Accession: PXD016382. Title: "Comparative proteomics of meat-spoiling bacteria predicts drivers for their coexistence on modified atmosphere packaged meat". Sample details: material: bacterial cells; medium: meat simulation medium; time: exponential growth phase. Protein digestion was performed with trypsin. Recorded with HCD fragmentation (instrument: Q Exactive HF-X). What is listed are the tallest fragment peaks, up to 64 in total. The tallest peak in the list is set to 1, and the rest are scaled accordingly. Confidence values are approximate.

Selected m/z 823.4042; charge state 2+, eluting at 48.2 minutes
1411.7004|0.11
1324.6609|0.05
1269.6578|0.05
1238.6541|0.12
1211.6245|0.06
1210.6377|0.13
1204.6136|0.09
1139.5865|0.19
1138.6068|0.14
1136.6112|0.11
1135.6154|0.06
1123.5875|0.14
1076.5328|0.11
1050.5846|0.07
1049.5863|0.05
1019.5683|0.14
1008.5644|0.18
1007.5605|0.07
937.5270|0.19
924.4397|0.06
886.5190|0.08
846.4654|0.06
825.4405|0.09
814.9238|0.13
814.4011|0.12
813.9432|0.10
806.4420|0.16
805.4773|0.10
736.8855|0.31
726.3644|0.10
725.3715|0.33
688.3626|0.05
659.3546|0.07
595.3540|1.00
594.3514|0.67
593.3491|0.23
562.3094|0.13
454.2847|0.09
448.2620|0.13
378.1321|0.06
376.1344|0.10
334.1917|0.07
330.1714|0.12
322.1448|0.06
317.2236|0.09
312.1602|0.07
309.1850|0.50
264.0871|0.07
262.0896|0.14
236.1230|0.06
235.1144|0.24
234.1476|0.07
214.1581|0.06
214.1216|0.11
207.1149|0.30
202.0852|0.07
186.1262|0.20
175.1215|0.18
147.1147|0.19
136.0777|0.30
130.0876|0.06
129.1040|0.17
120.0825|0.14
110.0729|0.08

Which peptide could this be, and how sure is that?
YASNSDALVYNGPFK
Reliability: 0.99
Runners-up: none found

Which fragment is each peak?
725.3715: y6; 136.0777: immonium Y; 207.1149: a2; 235.1144: b2; 937.5270: y8; 147.1147: y1; 1008.5644: y9; 129.1040: y1-H2O; 120.0825: immonium F; 1123.5875: y10; 1210.6377: y11; 448.2620: y4; 562.3094: y5; 814.4011: parent-H2O++; 1411.7004: y13; 322.1448: b3; 130.0876: y1-NH3; 1324.6609: y12

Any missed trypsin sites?
No missed sites.

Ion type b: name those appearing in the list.
b2 and b3.

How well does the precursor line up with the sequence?
The m/z calculates to 823.3965, so the error is +9.4 ppm.